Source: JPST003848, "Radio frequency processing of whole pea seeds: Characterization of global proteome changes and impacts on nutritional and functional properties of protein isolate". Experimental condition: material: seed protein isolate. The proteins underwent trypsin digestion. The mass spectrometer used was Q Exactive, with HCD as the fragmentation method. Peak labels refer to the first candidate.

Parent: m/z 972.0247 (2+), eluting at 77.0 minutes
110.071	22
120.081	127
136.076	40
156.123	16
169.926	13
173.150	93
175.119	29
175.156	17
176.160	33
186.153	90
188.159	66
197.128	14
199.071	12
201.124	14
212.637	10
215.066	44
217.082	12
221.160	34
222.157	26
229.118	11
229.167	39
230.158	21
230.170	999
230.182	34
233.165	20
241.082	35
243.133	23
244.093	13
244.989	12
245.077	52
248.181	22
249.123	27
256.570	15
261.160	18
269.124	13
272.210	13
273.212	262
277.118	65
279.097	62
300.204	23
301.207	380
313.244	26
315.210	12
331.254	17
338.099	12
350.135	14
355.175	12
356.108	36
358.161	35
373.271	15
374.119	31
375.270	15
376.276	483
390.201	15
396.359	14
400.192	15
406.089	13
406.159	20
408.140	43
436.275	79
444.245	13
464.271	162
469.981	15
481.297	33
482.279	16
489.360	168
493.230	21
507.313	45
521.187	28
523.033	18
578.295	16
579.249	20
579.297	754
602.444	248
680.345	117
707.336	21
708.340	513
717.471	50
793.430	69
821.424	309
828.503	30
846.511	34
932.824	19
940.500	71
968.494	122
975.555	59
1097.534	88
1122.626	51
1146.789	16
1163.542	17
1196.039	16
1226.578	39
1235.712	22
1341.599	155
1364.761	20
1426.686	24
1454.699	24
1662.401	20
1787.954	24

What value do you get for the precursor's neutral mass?
M = (m/z − 1.00728) × 2 = 1942.035 Da.

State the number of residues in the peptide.
Length: 12 residues.

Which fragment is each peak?
376.276 = y1+, 489.360 = y2+, 602.444 = y3+, 717.471 = y4+, 846.511 = y5+, 975.555 = y6+, 1122.626 = y7+, 1235.712 = y8+, 1364.761 = y9+, 301.207 = b1+, 464.271 = b2+, 579.297 = b3+, 708.340 = b4+, 821.424 = b5+, 968.494 = b6+, 1097.534 = b7+, 1226.578 = b8+, 1341.599 = b9+, 1454.699 = b10+, 828.503 = y5-H2O+, 273.212 = a1+, 436.275 = a2+, 680.345 = a4+, 793.430 = a5+, 940.500 = a6+, 1426.686 = a10+, 201.124 = internal-DL-CO, 217.082 = internal-DE-CO, 229.118 = internal-DL, 233.165 = internal-LF-CO, 243.133 = internal-EL, 245.077 = internal-DE, 249.123 = internal-FE-CO, 261.160 = internal-LF, 277.118 = internal-FE, 279.097 = internal-YD, 356.108 = internal-EED-H2O, 358.161 = internal-DEL, 374.119 = internal-EED, 390.201 = internal-ELF, 406.159 = internal-FEE, 408.140 = internal-YDE, 521.187 = internal-FEED, 120.081 = F immonium, 136.076 = Y immonium, 230.170 = cleaved tag

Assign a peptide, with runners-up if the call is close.
[TMT6plex]-AYDELFEEDLLK[TMT6plex]
Probability: 99%
Lower-ranked matches: n/a

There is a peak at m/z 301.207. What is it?
The peak at m/z 301.207 belongs to b1+, i.e. the first residue (A), charge 1+.

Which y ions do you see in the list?
y1, y2, y3, y4, y5, y6, y7, y8 and y9.

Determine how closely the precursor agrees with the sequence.
Calculated m/z: 972.0243; error: +0.4 ppm.

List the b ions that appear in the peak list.
b1, b2, b3, b4, b5, b6, b7, b8, b9 and b10.